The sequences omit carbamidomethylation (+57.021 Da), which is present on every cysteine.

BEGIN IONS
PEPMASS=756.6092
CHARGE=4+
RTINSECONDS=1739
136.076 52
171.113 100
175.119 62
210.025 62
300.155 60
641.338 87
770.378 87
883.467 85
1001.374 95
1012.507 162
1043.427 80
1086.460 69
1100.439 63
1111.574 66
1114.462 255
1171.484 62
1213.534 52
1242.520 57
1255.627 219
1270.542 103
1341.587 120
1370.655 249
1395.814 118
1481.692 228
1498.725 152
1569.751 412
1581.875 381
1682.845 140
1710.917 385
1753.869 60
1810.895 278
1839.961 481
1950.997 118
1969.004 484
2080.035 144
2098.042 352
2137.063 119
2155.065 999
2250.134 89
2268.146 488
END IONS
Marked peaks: 136.076: imm(Y); 171.113: b2; 175.119: y1; 641.338: y5; 770.378: y6; 883.467: y7; 1012.507: y8; 1043.427: b9; 1111.574: y9; 1114.462: b10; 1213.534: b11; 1255.627: y11; 1270.542: b12; 1341.587: b13; 1370.655: y12; 1481.692: y13-NH3; 1498.725: y13; 1569.751: y14; 1682.845: y15; 1753.869: y16; 1810.895: y17
Best candidate: IGCPGHEEYAVGALAQDGSVELEHDTLR (prob. 99%)
PTMs: only the fixed ones; Calculated monoisotopic mass: 3022.4091 Da; Mass error: -0.5 ppm; Explained intensity: 40%; Cleavages seen: 16 of 27; From protein: Phosphoribosyltransferase domain-containing protein (ACA1_183300, L8HAD1); Order taken from the database: I1-G2, C3-Y9, G18-S19, H24-L27

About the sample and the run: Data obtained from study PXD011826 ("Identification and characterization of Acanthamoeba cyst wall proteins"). Taxonomy: Acanthamoeba castellanii str. Neff. Conditions of this sample: strain: Neff; material: purified mature cyst walls. Proteins were digested with trypsin.